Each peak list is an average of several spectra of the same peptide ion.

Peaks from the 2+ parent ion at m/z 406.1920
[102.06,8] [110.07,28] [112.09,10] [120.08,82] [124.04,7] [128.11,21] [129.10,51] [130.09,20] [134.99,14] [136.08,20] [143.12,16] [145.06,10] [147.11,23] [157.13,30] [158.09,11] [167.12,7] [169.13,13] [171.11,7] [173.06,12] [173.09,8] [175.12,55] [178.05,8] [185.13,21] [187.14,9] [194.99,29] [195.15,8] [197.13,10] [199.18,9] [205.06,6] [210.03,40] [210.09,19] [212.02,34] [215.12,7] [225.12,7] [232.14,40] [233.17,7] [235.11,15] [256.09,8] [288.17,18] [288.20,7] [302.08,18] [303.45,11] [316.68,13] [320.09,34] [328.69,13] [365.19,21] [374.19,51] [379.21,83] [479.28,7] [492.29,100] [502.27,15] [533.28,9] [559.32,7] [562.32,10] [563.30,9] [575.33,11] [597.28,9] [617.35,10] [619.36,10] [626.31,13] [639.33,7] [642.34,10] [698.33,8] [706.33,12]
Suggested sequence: DGM(ox)LFGR
Confidence: 0.99
Monoisotopic mass: 810.3694 Da | Bonds covered: 5 of 6 | From protein: Succinyl-diaminopimelate desuccinylase (dapE, P0AED7) | Location: 89-95
What each peak is:
  175.12 y1 +R
  232.14 y2 +G
  379.21 y3 +F
  492.29 y4 +L
  639.33 y5 +M(ox)
  173.06 b2 +DG
  320.09 b3 +M(ox)
  158.09 y1-NH3
  215.12 y2-NH3
  575.33 y5-CH4SO
  256.09 b3-CH4SO
  302.08 b3-H2O
  145.06 a2
  374.19 p-CH4SO^2
  112.09 imm. R-NH3
  120.08 imm. F

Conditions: Sample source (organism): Escherichia coli. Ions fragmented via HCD.